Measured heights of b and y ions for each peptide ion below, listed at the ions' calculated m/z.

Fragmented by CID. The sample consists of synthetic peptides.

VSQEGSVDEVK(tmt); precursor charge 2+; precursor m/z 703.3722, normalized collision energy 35
315.166	5	b(3)
376.276	99	y(1)
444.209	14	b(4)
453.261	1	y(6)^2
475.344	45	y(2)
501.230	5	b(5)
546.293	6	y(8)^2
588.262	12	b(6)
604.387	32	y(3)
610.322	37	y(9)^2
653.838	18	y(10)^2
687.331	31	b(7)
719.414	100	y(4)
802.358	13	b(8)
818.482	37	y(5)
905.514	20	y(6)
931.400	17	b(9)
962.536	44	y(7)
1030.469	34	b(10)
1091.578	17	y(8)

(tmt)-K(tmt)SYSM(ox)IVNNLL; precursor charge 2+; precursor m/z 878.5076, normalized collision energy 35
536.299	6	b(5)^2
587.428	4	b(1)
592.841	12	b(6)^2
642.375	16	b(7)^2
699.397	18	b(8)^2
756.418	69	b(9)^2
812.960	100	b(10)^2
924.555	2	b(4)
1071.591	2	b(5)
1184.675	4	b(6)
1283.743	6	b(7)

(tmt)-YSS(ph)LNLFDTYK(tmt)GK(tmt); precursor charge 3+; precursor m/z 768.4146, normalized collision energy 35
376.276	5	y(1)
393.234	5	b(1)
395.781	5	y(3)^2
433.297	8	y(2)
477.313	5	y(4)^2
480.266	4	b(2)
527.837	100	y(5)^2
585.350	6	y(6)^2
658.884	12	y(7)^2
715.426	11	y(8)^2
772.448	1	y(9)^2
790.555	5	y(3)
828.990	46	y(10)^2
874.391	3	b(5)
912.489	1	y(11)^2
935.973	7	b(11)^2
953.618	2	y(4)
956.005	3	y(12)^2
964.484	2	b(12)^2
987.475	3	b(6)
1054.666	2	y(5)
1134.543	5	b(7)
1169.693	3	y(6)
1249.570	11	b(8)

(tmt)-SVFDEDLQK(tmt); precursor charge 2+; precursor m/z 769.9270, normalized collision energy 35
317.202	13	b(1)
376.276	23	y(1)
416.271	15	b(2)
504.334	13	y(2)
563.339	12	b(3)
617.418	100	y(3)
678.366	93	b(4)
732.445	17	y(4)
807.409	14	b(5)
861.488	74	y(5)
922.436	95	b(6)
976.515	21	y(6)
1035.520	12	b(7)
1123.583	30	y(7)
1163.578	19	b(8)
1222.652	14	y(8)

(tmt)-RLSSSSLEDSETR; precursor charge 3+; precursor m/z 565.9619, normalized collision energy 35
175.119	6	y(1)
193.639	1	b(1)^2
246.624	2	y(4)^2
276.167	43	y(2)
386.271	2	b(1)
424.245	7	b(6)^2
425.201	3	y(7)^2
468.717	2	y(8)^2
480.787	17	b(7)^2
492.241	37	y(4)
499.355	4	b(2)
512.233	16	y(9)^2
545.309	73	b(8)^2
555.749	6	y(10)^2
586.387	5	b(3)
602.822	100	b(9)^2
607.268	11	y(5)
646.338	21	b(10)^2
655.807	3	y(12)^2
673.419	3	b(4)
710.859	66	b(11)^2
736.311	10	y(6)
760.451	8	b(5)
761.383	15	b(12)^2
847.484	2	b(6)
849.395	2	y(7)

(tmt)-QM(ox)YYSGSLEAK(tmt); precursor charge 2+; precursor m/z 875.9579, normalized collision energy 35
358.229	53	b(1)
376.276	43	y(1)
447.313	100	y(2)
505.264	13	b(2)
576.355	43	y(3)
668.328	23	b(3)
689.440	27	y(4)
776.472	20	y(5)
831.391	29	b(4)
833.493	52	y(6)
918.423	16	b(5)
920.525	81	y(7)
975.444	16	b(6)
1062.476	12	b(7)
1083.588	63	y(8)
1175.560	14	b(8)
1246.652	53	y(9)
1304.603	58	b(9)
1375.640	21	b(10)
1393.687	23	y(10)

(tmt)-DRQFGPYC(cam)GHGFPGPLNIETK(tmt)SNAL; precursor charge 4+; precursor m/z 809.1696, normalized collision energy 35
345.197	1	b(1)
502.237	1	b(11)^3
551.259	4	b(12)^3
602.617	4	b(14)^3
634.968	1	b(15)^3
655.811	1	b(9)^2
672.663	13	b(16)^3
710.677	34	b(17)^3
714.917	3	y(11)^2
724.341	4	b(10)^2
743.427	4	y(12)^2
748.372	47	b(18)^3
752.851	4	b(11)^2
761.472	4	y(5)
768.726	1	y(19)^3
776.425	100	b(4)
791.954	30	y(13)^2
801.077	2	y(20)^3
825.069	2	b(20)^3
826.385	17	b(12)^2
862.520	7	y(6)
893.999	3	y(15)^2
903.423	3	b(14)^2
944.155	18	b(21)^3
973.166	6	b(22)^3
991.562	10	y(7)
1008.491	6	b(16)^2
1011.180	3	b(23)^3
1034.859	3	b(24)^3
1065.512	5	b(17)^2
1104.646	2	y(8)
1122.055	3	b(18)^2
1186.576	3	b(19)^2
1218.689	2	y(9)

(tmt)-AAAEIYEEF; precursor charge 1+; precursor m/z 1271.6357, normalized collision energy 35
372.244	4	b(2)
443.282	10	b(3)
572.324	47	b(4)
685.408	50	b(5)
848.472	38	b(6)
977.514	68	b(7)
1106.557	100	b(8)

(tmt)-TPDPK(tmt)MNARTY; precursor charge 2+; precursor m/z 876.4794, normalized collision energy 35
331.218	10	b(1)
499.308	4	b(5)^2
510.267	2	y(4)
543.298	62	b(3)
564.828	2	b(6)^2
605.334	62	y(8)^2
624.310	2	y(5)
711.374	11	y(10)^2
735.419	5	b(9)^2
755.350	3	y(6)
785.942	6	b(10)^2
1209.661	100	y(8)
1421.741	11	y(10)

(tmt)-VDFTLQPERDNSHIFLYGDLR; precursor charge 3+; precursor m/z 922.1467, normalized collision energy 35
288.203	13	y(2)
329.239	1	b(1)
444.266	9	b(2)
591.334	2	b(3)
658.364	2	b(9)^2
667.846	3	y(11)^2
692.382	2	b(4)
715.878	9	b(10)^2
736.399	2	y(6)
772.899	2	b(11)^2
803.410	3	y(13)^2
805.466	6	b(5)
816.415	3	b(12)^2
867.932	5	y(14)^2
883.467	4	y(7)
884.944	9	b(13)^2
933.524	7	b(6)
941.486	7	b(14)^2
980.487	1	y(16)^2
996.551	2	y(8)
1015.021	9	b(15)^2
1071.563	11	b(16)^2
1087.553	3	y(18)^2
1153.094	7	b(17)^2
1159.620	3	b(8)
1161.087	14	y(19)^2
1181.605	2	b(18)^2
1218.601	10	y(20)^2
1220.642	3	y(10)
1239.119	100	b(19)^2
1295.661	5	b(20)^2
1334.685	5	y(11)
1449.712	2	y(12)
1544.791	5	b(11)

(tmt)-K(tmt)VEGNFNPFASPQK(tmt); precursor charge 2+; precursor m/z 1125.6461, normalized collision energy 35
376.276	21	y(1)
504.334	6	y(2)
559.314	9	y(8)^2
587.428	30	b(1)
601.387	89	y(3)
624.361	8	b(7)^2
672.887	3	b(8)^2
686.497	16	b(2)
688.419	69	y(4)
689.869	10	y(10)^2
746.422	4	b(9)^2
759.456	29	y(5)
781.940	2	b(10)^2
815.539	44	b(3)
825.456	5	b(11)^2
832.436	1	y(13)^2
872.561	4	b(4)
873.983	2	b(12)^2
906.525	5	y(6)
938.012	10	b(13)^2
986.604	34	b(5)
1003.577	78	y(7)
1117.620	4	y(8)
1133.672	13	b(6)
1247.715	100	b(7)
1264.689	12	y(9)
1344.768	7	b(8)
1378.732	7	y(10)
1435.753	34	y(11)
1491.836	30	b(9)
1562.873	83	b(10)
1564.796	17	y(12)
1649.905	75	b(11)
1663.864	19	y(13)
1875.016	14	b(13)

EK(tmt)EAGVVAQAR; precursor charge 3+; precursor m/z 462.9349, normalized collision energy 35
175.119	9	y(1)
223.130	1	y(4)^2
244.158	2	b(2)^2
246.156	5	y(2)
272.664	17	y(5)^2
308.679	6	b(3)^2
322.198	9	y(6)^2
344.197	27	b(4)^2
350.709	7	y(7)^2
372.708	9	b(5)^2
374.215	17	y(3)
386.227	31	y(8)^2
422.242	68	b(6)^2
445.252	100	y(4)
450.749	6	y(9)^2
471.777	20	b(7)^2
487.308	7	b(2)
507.295	18	b(8)^2
544.320	67	y(5)
571.324	12	b(9)^2
606.843	9	b(10)^2
616.350	12	b(3)
629.377	3	y(10)^2
643.389	5	y(6)
687.387	3	b(4)
700.410	18	y(7)
744.409	2	b(5)
771.447	3	y(8)
843.477	3	b(6)

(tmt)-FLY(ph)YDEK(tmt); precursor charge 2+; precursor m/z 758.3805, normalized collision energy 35
376.276	25	y(1)
377.239	30	b(1)
490.323	14	b(2)
505.318	100	y(2)
570.265	2	y(6)^2
620.345	9	y(3)
733.352	11	b(3)
783.409	12	y(4)
896.416	7	b(4)
1011.443	92	b(5)
1026.438	11	y(5)
1139.522	18	y(6)
1140.485	32	b(6)